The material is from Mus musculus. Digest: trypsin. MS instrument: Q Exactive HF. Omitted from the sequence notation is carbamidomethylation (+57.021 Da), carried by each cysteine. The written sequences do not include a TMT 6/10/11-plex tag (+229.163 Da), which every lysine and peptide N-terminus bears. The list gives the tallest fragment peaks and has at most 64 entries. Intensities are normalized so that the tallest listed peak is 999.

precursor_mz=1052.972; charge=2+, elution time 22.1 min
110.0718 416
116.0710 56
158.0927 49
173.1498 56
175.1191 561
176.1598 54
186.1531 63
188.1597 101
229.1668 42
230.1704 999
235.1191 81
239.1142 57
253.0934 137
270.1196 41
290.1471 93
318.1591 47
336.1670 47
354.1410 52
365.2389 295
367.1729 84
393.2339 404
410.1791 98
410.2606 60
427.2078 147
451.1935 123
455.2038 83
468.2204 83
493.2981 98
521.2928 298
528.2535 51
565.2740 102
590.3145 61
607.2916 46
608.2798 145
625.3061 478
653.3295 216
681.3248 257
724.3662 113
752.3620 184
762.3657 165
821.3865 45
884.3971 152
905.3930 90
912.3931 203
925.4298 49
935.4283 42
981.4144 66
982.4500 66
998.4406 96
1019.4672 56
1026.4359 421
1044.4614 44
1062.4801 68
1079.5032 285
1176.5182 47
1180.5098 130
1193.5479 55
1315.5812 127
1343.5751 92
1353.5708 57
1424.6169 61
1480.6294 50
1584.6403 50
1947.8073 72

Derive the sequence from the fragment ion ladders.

The 2+ precursor at m/z 1052.972 corresponds to a neutral mass of 2103.929 Da.

Reading from the C-terminal end, the y series starts at water plus a proton (19.018):
y1 175.1191: +156.1013 = R
y2 290.1471: +115.0280 = D
y3 427.2078: +137.0607 = H
y4 528.2535: +101.0457 = T
y5 625.3061: +97.0526 = P
y6 762.3657: +137.0596 = H
y7 925.4298: +163.0641 = Y
y8 982.4500: +57.0202 = G
y9 1079.5032: +97.0532 = P
y10 1193.5479: +114.0447 = N
y11 1353.5708: +160.0229 = C(+57.02)
y12 1424.6169: +71.0461 = A
y13 1584.6403: +160.0234 = C(+57.02)
Subtracting the last y ion from MH+: 520.30 = a gap that may be Q + Y, after taking off the terminal +229.16 (this step gives no order)

The b ladder begins at 1.007 (a proton) and is read from the N-terminus:
b1 393.2339: +392.2266 = Y with the terminal +229.16
b2 521.2928: +128.0589 = Q
b3 681.3248: +160.0320 = C(+57.02)
b4 752.3620: +71.0372 = A
b5 912.3931: +160.0311 = C(+57.02)
b6 1026.4359: +114.0428 = N
b8 1180.5098: +154.0739 = a gap that may be G + P (this step gives no order)
b9 1343.5751: +163.0653 = Y
b10 1480.6294: +137.0543 = H

Peptide matched to the spectrum: YQCACNPGYHPTHDR, computed mass 2103.921 Da.

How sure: high, 99%
Annotation: 175.1191 is y1 +R; 290.1471 is y2 +D; 427.2078 is y3 +H; 528.2535 is y4 +T; 625.3061 is y5 +P; 762.3657 is y6 +H; 925.4298 is y7 +Y; 982.4500 is y8 +G; 1079.5032 is y9 +P; 1193.5479 is y10 +N; 1353.5708 is y11 +C; 1424.6169 is y12 +A; 1584.6403 is y13 +C; 393.2339 is b1 +Y; 521.2928 is b2 +Q; 681.3248 is b3 +C; 752.3620 is b4 +A; 912.3931 is b5 +C; 1026.4359 is b6 +N; 1180.5098 is b8 +PG; 1343.5751 is b9 +Y; 1480.6294 is b10 +H; 158.0927 is y1-NH3; 410.1791 is y3-NH3; 607.2916 is y5-H2O; 608.2798 is y5-NH3; 1062.4801 is y9-NH3; 1176.5182 is y10-NH3; 365.2389 is a1; 493.2981 is a2; 653.3295 is a3; 724.3662 is a4; 884.3971 is a5; 998.4406 is a6; 1315.5812 is a9; 1044.4614 is prec-NH3++; 235.1191 is int HP; 239.1142 is int TH; 253.0934 is int HD; 318.1591 is int HPT-H2O; 336.1670 is int HPT; 354.1410 is int THD; 451.1935 is int PTHD; 455.2038 is int PGYH; 110.0718 is Imm-H; 230.1704 is intact tag